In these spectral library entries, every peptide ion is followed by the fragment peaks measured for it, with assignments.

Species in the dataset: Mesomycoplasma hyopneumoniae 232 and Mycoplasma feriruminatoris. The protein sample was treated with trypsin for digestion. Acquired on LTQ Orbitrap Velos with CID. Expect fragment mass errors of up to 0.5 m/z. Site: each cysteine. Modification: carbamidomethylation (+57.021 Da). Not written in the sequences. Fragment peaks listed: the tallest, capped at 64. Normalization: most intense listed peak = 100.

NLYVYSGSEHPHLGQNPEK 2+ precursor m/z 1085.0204
• 373.21 (13) <y3+ or b3-H2O+>
• 391.20 (22) <b3+>
• 672.37 (15) <y6+>
• 758.88 (9) <y14++>
• 785.50 (9) <y7+>
• 786.46 (12)
• 840.49 (18) <y15++>
• 890.18 (13) <y16++ or b16-H2O++>
• 891.04 (8)
• 898.74 (12)
• 899.64 (11)
• 922.53 (21) <y8+>
• 923.57 (7) <y8+ M+1>
• 962.72 (13)
• 963.46 (11)
• 971.78 (26) <y17++>
• 994.95 (67)
• 1001.59 (9) <y9-H2O+>
• 1002.61 (9)
• 1003.56 (13)
• 1007.58 (8)
• 1012.34 (10)
• 1013.75 (27)
• 1019.60 (100) <y9+>
• 1020.62 (44) <y9+ M+1>
• 1021.65 (9)
• 1028.36 (8) <y18++>
• 1033.35 (8)
• 1034.71 (19)
• 1049.70 (8)
• 1111.45 (11)
• 1122.63 (10)
• 1150.54 (23) <b10+>
• 1151.53 (16) <b10+ M+1>
• 1156.61 (17) <y10+>
• 1157.66 (10) <y10+ M+1>
• 1170.41 (30)
• 1272.43 (27)
• 1273.31 (10)
• 1285.56 (9) <y11+>
• 1292.14 (8)
• 1307.53 (12)
• 1308.69 (8)
• 1322.98 (26)
• 1358.46 (7)
• 1372.62 (10) <y12+>
• 1384.56 (14) <b12+>
• 1387.28 (8)
• 1429.79 (19) <y13+>
• 1430.76 (14) <y13+ M+1>
• 1443.26 (12)
• 1443.92 (14)
• 1497.92 (10)
• 1498.68 (11)
• 1499.85 (8)
• 1516.80 (25) <y14+>
• 1517.72 (19) <y14+ M+1>
• 1679.79 (18) <y15+>
• 1681.01 (18)
• 1682.80 (9) <b15+>
• 1779.02 (10) <y16+>
• 1779.95 (12) <y16+ M+1>
• 1796.68 (11)
• 1797.91 (14)
Conf.: firm, 99%

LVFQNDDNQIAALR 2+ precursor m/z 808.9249
• 276.04 (9)
• 288.18 (8) <y2+>
• 359.23 (23) <y3+>
• 360.22 (4) <b3+>
• 390.19 (4)
• 430.26 (48) <y4+>
• 431.24 (6) <y4+ M+1>
• 488.25 (3) <b4+>
• 505.28 (4)
• 543.34 (29) <y5+>
• 544.37 (3) <y5+ M+1>
• 602.40 (4) <b5+>
• 620.41 (22) <y11-H2O++>
• 629.56 (9) <y11++>
• 654.33 (3) <y6-NH3+>
• 671.50 (12) <y6+>
• 672.41 (6) <y6+ M+1>
• 677.04 (5)
• 685.50 (21)
• 694.20 (26)
• 694.90 (7)
• 700.29 (5) <b6-NH3+>
• 703.00 (100) <y12++>
• 704.02 (3)
• 717.40 (8) <b6+>
• 757.58 (5)
• 768.53 (5) <y7-NH3+>
• 785.46 (8) <y7+>
• 845.39 (3)
• 900.53 (27) <y8+>
• 901.52 (6) <y8+ M+1>
• 929.48 (4) <b8-NH3+>
• 958.45 (4)
• 975.50 (4)
• 1015.53 (41) <y9+>
• 1016.59 (7) <y9+ M+1>
• 1029.47 (3)
• 1046.58 (3) <a9+>
• 1057.48 (6) <b9-NH3+>
• 1074.49 (7) <b9+>
• 1075.61 (3) <b9+ M+1>
• 1100.40 (3)
• 1112.56 (6) <y10-NH3+>
• 1129.57 (79) <y10+>
• 1130.55 (26) <y10+ M+1>
• 1153.73 (4)
• 1170.69 (7) <b10-NH3+>
• 1171.67 (3) <b10-NH3+ M+1>
• 1187.64 (12) <b10+>
• 1188.67 (7) <b10+ M+1>
• 1230.62 (3) <a11+>
• 1240.69 (9) <b11-H2O+ or y11-NH3+>
• 1241.59 (8)
• 1242.56 (5)
• 1257.66 (10) <y11+>
• 1258.69 (15) <b11+>
• 1259.77 (5) <b11+ M+1>
• 1329.73 (7) <b12+>
• 1330.69 (4) <b12+ M+1>
• 1404.79 (14) <y12+>
• 1405.86 (6) <y12+ M+1>
• 1425.83 (4) <b13-NH3+>
• 1442.73 (8) <b13+>
• 1443.85 (8) <b13+ M+1>
Conf.: firm, 99%